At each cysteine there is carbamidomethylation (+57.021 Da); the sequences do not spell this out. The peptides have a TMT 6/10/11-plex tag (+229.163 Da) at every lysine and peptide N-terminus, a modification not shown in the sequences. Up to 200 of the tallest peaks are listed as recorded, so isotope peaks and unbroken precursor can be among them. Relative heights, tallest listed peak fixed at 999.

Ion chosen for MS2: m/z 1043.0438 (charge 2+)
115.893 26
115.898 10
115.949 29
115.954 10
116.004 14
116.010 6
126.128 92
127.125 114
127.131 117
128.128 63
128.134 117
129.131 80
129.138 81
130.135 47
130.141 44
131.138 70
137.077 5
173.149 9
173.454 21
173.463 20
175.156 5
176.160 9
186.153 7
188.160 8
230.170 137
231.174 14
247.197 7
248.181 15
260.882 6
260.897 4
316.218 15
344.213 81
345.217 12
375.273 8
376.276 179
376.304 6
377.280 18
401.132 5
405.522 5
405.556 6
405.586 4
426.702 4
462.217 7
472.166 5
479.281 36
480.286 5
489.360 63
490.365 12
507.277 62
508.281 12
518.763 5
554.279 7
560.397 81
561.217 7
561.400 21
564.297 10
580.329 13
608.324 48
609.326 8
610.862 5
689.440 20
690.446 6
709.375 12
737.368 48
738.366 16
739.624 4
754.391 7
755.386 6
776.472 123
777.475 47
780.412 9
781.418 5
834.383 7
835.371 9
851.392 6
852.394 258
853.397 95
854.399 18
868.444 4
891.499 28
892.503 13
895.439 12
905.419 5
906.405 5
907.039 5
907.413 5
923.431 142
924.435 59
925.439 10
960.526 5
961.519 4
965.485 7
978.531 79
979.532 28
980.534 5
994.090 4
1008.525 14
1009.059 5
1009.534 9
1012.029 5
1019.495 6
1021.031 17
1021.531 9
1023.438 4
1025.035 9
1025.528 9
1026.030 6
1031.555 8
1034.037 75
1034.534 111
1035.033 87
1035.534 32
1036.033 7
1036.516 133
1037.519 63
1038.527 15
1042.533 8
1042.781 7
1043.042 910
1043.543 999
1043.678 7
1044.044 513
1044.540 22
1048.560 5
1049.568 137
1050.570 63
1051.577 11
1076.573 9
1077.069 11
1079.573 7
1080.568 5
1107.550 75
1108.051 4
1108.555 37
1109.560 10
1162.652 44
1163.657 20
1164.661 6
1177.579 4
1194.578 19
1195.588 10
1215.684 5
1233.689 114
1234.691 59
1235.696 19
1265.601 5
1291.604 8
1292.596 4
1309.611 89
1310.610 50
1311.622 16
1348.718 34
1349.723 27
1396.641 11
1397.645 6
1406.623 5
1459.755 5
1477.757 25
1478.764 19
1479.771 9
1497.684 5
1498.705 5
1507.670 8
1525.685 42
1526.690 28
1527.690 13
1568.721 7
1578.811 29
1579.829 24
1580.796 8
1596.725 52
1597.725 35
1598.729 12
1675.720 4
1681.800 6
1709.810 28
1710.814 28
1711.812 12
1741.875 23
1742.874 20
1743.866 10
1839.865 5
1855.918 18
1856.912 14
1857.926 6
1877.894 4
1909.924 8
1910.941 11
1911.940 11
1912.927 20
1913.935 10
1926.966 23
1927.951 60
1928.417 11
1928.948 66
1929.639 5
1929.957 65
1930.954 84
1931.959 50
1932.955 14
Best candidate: NYTEDAIASDSEAIK
Chance of being right: 0.99
Also possible: -
Chemical formula: C84[13C]8H147N19[15N]2O33
Theoretical neutral mass: 2084.0679 Da
Mass error: +2.5 ppm
Share of listed intensity explained: 87%
Cleavages seen: 14 of 14
Source protein: Proteasome subunit alpha-type 8 (PSMA8, Q8TAA3)
Protein positions: 183-197
Organism: Homo sapiens
Neutral mass: 2084.073 Da
Fragment ions:
1043.54  p++ isotope
1043.04  p++
1044.04  p++ 2nd isotope
852.39  b5
376.28  y1
923.43  b6
1049.57  y8
230.17  whole tag
1036.52  b7
776.47  y5
127.13  tag reporter
128.13  tag reporter
127.13  tag reporter
1233.69  y10
1034.53  p-NH3++
853.40  b5 isotope
126.13  tag reporter
1309.61  b10
1035.03  p-NH3++ isotope
344.21  b1
560.40  y3
129.14  tag reporter
129.13  tag reporter
978.53  y7
1107.55  b8
1034.04  p-H2O++
131.14  tag reporter
489.36  y2
128.13  tag reporter
1050.57  y8 isotope
1037.52  b7 isotope
507.28  b2
924.44  b6 isotope
1234.69  y10 isotope
1596.73  b13
1310.61  b10 isotope
608.32  b3
737.37  b4
130.14  tag reporter
777.48  y5 isotope
130.14  tag reporter
1162.65  y9
1525.69  b12
1108.56  b8 isotope
479.28  a2
1597.73  b13 isotope
1348.72  y11
1035.53  p-NH3++ 2nd isotope
1578.81  y13
1526.69  b12 isotope
891.50  y6
979.53  y7 isotope
1710.81  b14 isotope
1709.81  b14
1349.72  y11 isotope
1477.76  y12
1741.88  y14
1044.54  p++ 3rd isotope
561.40  y3 isotope
1742.87  y14 isotope
1163.66  y9 isotope
689.44  y4
1478.76  y12 isotope
1194.58  b9
1235.70  y10 2nd isotope
377.28  y1 isotope
854.40  b5 2nd isotope
738.37  b4 isotope
1311.62  b10 2nd isotope
1038.53  b7 2nd isotope
316.22  a1
1008.53  a7
231.17  whole tag isotope
892.50  y6 isotope
1527.69  b12 2nd isotope
580.33  a3
709.38  a4
1711.81  b14 2nd isotope
508.28  b2 isotope
895.44  a6
1598.73  b13 2nd isotope
345.22  b1 isotope
490.37  y2 isotope
1396.64  b11
1051.58  y8 2nd isotope
1109.56  b8 2nd isotope
1743.87  y14 2nd isotope
925.44  b6 2nd isotope
1195.59  b9 isotope
1479.77  y12 2nd isotope
1009.53  a7 isotope
835.37  b5-NH3
1507.67  b12-H2O
1031.56  y8-H2O
609.33  b3 isotope
1291.60  b10-H2O
834.38  b5-H2O
1036.03  p-NH3++ 3rd isotope
1568.72  a13
690.45  y4 isotope
1164.66  y9 2nd isotope
1397.65  b11 isotope
1019.50  b7-NH3
1497.68  a12
980.53  y7 2nd isotope
1459.76  y12-H2O
906.41  b6-NH3
905.42  b6-H2O
960.53  y7-H2O
907.41  b6-NH3 isotope
480.29  a2 isotope
1215.68  y10-H2O
1292.60  b10-H2O isotope

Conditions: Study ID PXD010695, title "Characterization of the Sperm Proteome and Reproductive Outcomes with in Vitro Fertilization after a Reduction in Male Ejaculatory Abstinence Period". The sample material stems from Homo sapiens. Sample details: material: sperm from semen; clinical group: normal. Proteolysis was carried out with trypsin. Peptides were fragmented with HCD and the spectra were recorded on Orbitrap Fusion.